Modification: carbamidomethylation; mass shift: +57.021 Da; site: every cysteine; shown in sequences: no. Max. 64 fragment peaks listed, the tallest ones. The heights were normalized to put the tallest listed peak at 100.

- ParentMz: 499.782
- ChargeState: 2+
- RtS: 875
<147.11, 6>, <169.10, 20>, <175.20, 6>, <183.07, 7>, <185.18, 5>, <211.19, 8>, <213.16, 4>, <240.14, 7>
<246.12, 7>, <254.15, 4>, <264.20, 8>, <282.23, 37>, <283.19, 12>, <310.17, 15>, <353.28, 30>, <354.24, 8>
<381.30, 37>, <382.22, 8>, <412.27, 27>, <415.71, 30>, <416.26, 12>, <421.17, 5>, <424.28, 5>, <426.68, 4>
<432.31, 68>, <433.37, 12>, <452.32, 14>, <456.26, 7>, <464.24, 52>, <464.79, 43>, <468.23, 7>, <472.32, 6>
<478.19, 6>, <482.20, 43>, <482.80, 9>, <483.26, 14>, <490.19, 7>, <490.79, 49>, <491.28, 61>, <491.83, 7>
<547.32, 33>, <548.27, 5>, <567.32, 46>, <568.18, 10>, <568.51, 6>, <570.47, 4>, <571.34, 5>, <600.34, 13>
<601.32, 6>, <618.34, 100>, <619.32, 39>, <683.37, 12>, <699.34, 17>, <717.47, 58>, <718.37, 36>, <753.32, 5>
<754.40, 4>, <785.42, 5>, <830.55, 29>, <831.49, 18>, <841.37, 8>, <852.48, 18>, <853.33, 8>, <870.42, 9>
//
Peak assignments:
147.11	y1
432.31	y3
547.32	y4
618.34	y5
717.47	y6
830.55	y7
415.71	y7^2+
464.24	y8^2+
169.10	b2
282.23	b3
381.30	b4
452.32	b5
567.32	b6
852.48	b8
600.34	y5-H2O
699.34	y6-H2O
264.20	b3-H2O
254.15	a3
490.79	prec-H2O^2+
382.22	b4 M+1
433.37	y3 M+1
548.27	y4 M+1
568.18	b6 M+1
619.32	y5 M+1
831.49	y7 M+1
853.33	b8 M+1
Candidate: APLVADREK (firm)
Molecular formula: C43H75N13O14
Theoretical neutral mass: 997.5556 Da
Share of listed intensity explained: 61%
Cleavages seen: 7 of 8
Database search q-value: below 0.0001
Organism: Prymnesium parvum
Precursor neutral mass: 997.549 Da
Order taken from the database: R7-E8

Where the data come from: organism=Prymnesium parvum. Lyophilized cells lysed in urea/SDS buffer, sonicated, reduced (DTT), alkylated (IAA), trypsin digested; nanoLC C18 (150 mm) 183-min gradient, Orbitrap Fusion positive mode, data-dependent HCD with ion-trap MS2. The sample: strain: 12B1; material: lyophilized cell pellet; extract: tryptic peptides (urea/SDS lysate). Proteins were proteolysed with trypsin. Acquisition: CID on Orbitrap Fusion. Fragment masses are of low resolution, good to about 0.5 m/z.